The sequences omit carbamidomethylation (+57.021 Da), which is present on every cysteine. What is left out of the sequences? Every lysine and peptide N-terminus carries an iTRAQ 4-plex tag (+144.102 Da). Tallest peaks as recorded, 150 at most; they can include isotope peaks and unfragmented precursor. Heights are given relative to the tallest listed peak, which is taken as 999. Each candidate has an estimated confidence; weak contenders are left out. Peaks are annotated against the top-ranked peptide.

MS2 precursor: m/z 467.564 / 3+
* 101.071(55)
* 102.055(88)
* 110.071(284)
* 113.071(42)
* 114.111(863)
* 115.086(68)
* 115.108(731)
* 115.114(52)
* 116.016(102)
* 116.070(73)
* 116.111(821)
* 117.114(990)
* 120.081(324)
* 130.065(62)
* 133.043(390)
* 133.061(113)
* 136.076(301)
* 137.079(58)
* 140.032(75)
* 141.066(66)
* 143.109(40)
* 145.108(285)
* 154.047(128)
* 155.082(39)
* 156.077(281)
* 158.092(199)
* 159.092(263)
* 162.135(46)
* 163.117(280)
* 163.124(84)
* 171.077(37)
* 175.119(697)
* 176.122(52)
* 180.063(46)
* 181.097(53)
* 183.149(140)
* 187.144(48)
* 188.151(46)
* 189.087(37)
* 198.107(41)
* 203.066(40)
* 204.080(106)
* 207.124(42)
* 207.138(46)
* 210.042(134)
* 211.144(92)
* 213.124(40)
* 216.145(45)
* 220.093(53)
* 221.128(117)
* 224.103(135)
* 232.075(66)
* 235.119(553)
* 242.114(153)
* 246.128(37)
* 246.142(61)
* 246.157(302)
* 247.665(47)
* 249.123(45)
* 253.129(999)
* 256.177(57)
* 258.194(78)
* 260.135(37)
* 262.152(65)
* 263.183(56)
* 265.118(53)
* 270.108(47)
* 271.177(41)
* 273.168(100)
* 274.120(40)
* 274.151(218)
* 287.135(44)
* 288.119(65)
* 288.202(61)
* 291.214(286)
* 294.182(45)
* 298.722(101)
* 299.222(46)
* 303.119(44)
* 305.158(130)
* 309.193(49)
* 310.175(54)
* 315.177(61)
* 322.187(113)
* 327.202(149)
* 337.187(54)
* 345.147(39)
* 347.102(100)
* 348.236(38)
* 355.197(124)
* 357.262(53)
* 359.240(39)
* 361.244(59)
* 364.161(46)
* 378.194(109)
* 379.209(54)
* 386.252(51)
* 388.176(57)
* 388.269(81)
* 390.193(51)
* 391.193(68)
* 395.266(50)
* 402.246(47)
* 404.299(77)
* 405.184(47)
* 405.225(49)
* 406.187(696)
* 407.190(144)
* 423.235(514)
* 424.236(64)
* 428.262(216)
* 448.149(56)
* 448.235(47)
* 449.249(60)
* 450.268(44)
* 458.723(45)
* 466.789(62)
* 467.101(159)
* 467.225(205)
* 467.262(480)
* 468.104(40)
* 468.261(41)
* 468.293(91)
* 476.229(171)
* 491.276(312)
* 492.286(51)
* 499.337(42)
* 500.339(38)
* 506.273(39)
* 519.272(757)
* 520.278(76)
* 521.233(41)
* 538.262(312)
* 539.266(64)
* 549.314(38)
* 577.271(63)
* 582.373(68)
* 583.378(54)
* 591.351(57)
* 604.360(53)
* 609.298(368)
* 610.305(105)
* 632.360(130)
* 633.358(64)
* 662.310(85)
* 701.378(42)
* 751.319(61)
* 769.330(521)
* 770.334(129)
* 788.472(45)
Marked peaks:
mz,ion
175.119,y1
322.187,y2
423.235,y3
538.262,y4
609.298,y5
769.330,y6
246.157,b1
406.187,b2
519.272,b3
632.360,b4
158.092,y1-NH3
405.225,y3-H2O
521.233,y4-NH3
751.319,y6-H2O
388.176,b2-H2O
378.194,a2
491.276,a3
604.360,a4
270.108,ADT-H2O internal
288.119,ADT internal
347.102,CAD internal
448.149,CADT internal
120.081,imm(F)
133.043,imm(C(cam))
145.108,intact tag
114.111,reporter ion
115.108,reporter ion
115.114,reporter ion
116.111,reporter ion
117.114,reporter ion
176.122,y1 isotope
407.190,b2 isotope
424.236,y3 isotope
520.278,b3 isotope
539.266,y4 isotope
610.305,y5 isotope
633.358,b4 isotope
770.334,y6 isotope
Suggested sequence: TCLICADTFR
Chance of being right: 99%
Mods: only the fixed ones
Molecular formula: C56[13C]3H97N16[15N]O18S2
Matched intensity: 50%
Order not fixed by the main ion series: none

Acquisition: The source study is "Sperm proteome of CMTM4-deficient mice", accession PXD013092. This one is from Mus musculus. Sample details: material: sperm; itraq mix: Cmtm4 knockout and wild type. The proteins had been digested by trypsin. The measurements were made on Q Exactive.